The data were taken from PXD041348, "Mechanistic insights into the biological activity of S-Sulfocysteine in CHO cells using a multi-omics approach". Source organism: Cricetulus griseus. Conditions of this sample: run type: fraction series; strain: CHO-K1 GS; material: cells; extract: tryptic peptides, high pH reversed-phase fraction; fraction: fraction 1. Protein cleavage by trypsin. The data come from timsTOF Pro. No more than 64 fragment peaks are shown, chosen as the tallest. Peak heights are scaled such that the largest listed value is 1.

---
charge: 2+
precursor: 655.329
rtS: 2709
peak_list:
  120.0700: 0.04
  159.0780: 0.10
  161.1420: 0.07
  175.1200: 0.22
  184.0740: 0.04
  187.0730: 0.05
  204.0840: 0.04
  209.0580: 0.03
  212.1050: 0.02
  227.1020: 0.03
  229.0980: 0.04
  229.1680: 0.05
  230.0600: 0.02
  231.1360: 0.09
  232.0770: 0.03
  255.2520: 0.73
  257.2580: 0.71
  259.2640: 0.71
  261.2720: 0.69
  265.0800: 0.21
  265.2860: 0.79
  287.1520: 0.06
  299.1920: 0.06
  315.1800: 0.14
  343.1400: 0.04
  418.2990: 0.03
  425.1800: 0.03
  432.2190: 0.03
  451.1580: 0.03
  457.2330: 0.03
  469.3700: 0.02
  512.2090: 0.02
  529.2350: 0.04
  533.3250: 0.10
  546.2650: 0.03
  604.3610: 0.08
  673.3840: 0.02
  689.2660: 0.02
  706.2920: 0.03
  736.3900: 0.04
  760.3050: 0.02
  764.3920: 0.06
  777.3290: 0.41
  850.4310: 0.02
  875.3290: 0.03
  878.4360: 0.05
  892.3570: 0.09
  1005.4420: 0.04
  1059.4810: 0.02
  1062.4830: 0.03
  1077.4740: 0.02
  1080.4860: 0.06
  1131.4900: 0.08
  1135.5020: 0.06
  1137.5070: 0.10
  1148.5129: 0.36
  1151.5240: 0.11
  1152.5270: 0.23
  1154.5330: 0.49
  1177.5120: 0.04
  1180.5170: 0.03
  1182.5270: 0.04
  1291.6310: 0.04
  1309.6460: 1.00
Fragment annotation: y1 175.1200; y3 432.2190; y4 546.2650; y5 706.2920; y6 777.3290; y7 892.3570; b1 418.2990; b2 533.3250; b3 604.3610; b4 764.3920; b5 878.4360; y4-17 529.2350; y5-17 689.2660; y6-17 760.3050; y7-17 875.3290; p 1309.6460
Putative peptide: [+304.2071]-LDAC[+57.0215]NQER
Conf.: 0.90
Alternative assignments: none found
Modified residues: a TMTpro tag on the N-terminus and carbamidomethylation on C4; Formula: C46[13C]7H89N15[15N]2O19S; Calculated monoisotopic mass: 1308.6417 Da; Share of listed intensity explained: 25%; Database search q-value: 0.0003; Measured neutral mass: 1308.643 Da; Stretches of unproven order: Q6-E7